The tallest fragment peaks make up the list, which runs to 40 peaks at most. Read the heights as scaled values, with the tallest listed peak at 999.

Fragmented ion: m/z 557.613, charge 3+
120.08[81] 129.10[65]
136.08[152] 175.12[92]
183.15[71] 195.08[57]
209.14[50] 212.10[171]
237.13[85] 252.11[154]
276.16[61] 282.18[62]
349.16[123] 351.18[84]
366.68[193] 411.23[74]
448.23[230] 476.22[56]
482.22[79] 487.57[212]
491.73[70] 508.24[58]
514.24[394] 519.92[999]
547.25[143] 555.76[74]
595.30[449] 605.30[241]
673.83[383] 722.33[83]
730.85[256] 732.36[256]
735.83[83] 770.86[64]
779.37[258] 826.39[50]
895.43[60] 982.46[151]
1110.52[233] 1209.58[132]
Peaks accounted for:
| m/z | ion |
|---|---|
| 175.12 | y1 |
| 448.23 | y3 |
| 595.30 | y4 |
| 732.36 | y5 |
| 366.68 | y5++ |
| 895.43 | y6 |
| 982.46 | y7 |
| 491.73 | y7++ |
| 1110.52 | y8 |
| 555.76 | y8++ |
| 1209.58 | y9 |
| 605.30 | y9++ |
| 673.83 | y10++ |
| 730.85 | y11++ |
| 487.57 | y11+++ |
| 779.37 | y12++ |
| 519.92 | y12+++ |
| 547.25 | y8-NH3++ |
| 722.33 | y11-NH3++ |
| 770.86 | y12-NH3++ |
| 183.15 | a2 |
| 209.14 | internal-HV-CO |
| 212.10 | internal-PN |
| 237.13 | internal-HV |
| 252.11 | internal-NH |
| 349.16 | internal-PNH |
| 351.18 | internal-NHV |
| 120.08 | imm F |
| 136.08 | imm Y |
Best match: IPNHVQSYHFC(+57.02)LR
How sure: 0.99
Other candidates: none found
Mods: carbamidomethylation on C11; Matched intensity: 84%; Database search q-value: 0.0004; Measured neutral mass: 1669.817 Da

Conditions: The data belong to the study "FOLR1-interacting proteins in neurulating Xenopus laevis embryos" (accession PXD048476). The sample comes from Xenopus laevis. The study asks how folate receptor 1 (FOLR1) acts during neural tube formation beyond its role in folate transport. FOLR1 was immunoprecipitated from lysates of neurulating Xenopus laevis embryos, and the co-precipitated proteins were identified by LC-MS/MS. Control immunoprecipitations used anti-GFP antibody or normal rabbit IgG. Enzymatic digestion was performed using trypsin. Measured on Q Exactive.